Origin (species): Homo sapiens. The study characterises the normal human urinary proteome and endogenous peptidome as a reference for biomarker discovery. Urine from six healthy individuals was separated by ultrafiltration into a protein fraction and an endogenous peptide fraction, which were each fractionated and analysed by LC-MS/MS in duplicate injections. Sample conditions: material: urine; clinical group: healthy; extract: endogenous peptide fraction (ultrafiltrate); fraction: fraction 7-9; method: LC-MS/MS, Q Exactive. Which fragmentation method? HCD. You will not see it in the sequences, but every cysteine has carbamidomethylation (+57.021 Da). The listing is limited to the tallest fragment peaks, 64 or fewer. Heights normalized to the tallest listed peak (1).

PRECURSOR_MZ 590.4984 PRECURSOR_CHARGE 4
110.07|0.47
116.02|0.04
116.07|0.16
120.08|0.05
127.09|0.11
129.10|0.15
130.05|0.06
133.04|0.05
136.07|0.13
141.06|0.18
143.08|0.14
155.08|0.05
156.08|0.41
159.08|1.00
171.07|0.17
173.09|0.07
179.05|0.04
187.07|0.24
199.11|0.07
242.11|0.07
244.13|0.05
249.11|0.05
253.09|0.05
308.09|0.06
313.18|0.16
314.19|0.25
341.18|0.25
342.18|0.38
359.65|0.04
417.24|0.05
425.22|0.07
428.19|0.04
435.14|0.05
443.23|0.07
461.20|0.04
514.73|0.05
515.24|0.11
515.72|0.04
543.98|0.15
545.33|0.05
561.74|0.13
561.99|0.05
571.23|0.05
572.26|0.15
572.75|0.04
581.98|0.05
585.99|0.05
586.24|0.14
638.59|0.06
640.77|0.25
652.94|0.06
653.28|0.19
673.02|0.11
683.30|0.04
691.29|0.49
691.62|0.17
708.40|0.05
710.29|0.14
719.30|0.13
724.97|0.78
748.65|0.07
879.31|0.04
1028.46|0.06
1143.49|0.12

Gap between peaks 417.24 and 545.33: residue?
The observed gap, 128.09, agrees with the residue mass of lysine (K), 128.09.

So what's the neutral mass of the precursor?
2357.964 Da. Working: subtract the proton mass 1.00728 from the m/z, then multiply by 4.

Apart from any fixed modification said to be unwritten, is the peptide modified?
None.

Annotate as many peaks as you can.
417.24 [y3 +RLE], 545.33 [y4 +K], 708.40 [y5 +Y], 1028.46 [y7 +CC], 514.73 [y7^2], 1143.49 [y8 +D], 572.26 [y8^2], 640.77 [y9^2 +H], 691.29 [y10^2 +T], 461.20 [y10^3], 652.94 [y14^3], 724.97 [y16^3 +TD], 543.98 [y16^4], 748.65 [y17^3 +A], 561.74 [y17^4], 187.07 [b2 +DA], 879.31 [b7], 130.05 [y1-H2O], 159.08 [a2], 585.99 [precursor-H2O^4], 586.24 [precursor-NH3^4], 155.08 [int(AT-H2O)], 173.09 [int(AT)], 253.09 [int(HD)], 110.07 [Imm-H], 133.04 [Imm-C(cam)], 136.07 [Imm-Y], 561.99 [y17^4 M+1]

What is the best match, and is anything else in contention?
1. DATDRCCVTHDCCYKRLE 99%